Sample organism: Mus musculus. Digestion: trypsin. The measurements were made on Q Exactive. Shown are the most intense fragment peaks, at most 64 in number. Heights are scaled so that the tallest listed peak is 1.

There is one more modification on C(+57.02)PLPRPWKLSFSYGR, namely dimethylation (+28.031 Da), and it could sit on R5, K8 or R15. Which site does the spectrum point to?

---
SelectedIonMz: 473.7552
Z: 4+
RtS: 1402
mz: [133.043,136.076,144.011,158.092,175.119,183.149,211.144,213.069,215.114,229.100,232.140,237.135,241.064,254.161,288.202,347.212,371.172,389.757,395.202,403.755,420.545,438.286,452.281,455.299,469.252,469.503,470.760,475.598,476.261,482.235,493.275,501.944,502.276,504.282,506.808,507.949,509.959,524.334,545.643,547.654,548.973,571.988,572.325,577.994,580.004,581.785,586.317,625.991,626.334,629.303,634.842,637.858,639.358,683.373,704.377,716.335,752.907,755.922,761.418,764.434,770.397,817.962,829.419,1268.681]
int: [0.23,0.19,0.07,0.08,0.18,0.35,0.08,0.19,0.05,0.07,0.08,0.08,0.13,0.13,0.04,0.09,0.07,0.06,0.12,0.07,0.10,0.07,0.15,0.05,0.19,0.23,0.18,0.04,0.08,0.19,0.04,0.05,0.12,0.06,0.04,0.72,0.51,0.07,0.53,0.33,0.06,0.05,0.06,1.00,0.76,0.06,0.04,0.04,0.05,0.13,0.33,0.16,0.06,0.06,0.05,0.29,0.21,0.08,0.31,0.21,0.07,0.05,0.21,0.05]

Checked against y9^2+ at 586.317, y10^2+ at 634.842 and y10 at 1268.681: K8 fits, no fit for R5. Evidence: y4 at 482.235, y6 at 716.335 and y7 at 829.419. Fits K8. Does not fit R15. Assigned site K8: C(+57.02)PLPRPWK(+28.03)LSFSYGR.

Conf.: high, 90%
Ions assigned: 133.043: a1, 136.076: imm Y, 158.092: y1-NH3, 175.119: y1, 183.149: internal-PL-CO, 211.144: internal-PL, 215.114: y2-NH3, 232.140: y2, 254.161: internal-PR, 371.172: b3, 395.202: y3, 469.252: parent-H2O^4+, 469.503: parent-NH3^4+, 475.598: y11^3+, 482.235: y4, 493.275: y8^2+, 507.949: y12^3+, 545.643: y13^3+, 577.994: y14^3+, 586.317: y9^2+, 626.334: y10-NH3^2+, 629.303: y5, 634.842: y10^2+, 704.377: y11-NH3^2+, 716.335: y6, 752.907: y12-NH3^2+, 761.418: y12^2+, 817.962: y13^2+, 829.419: y7, 1268.681: y10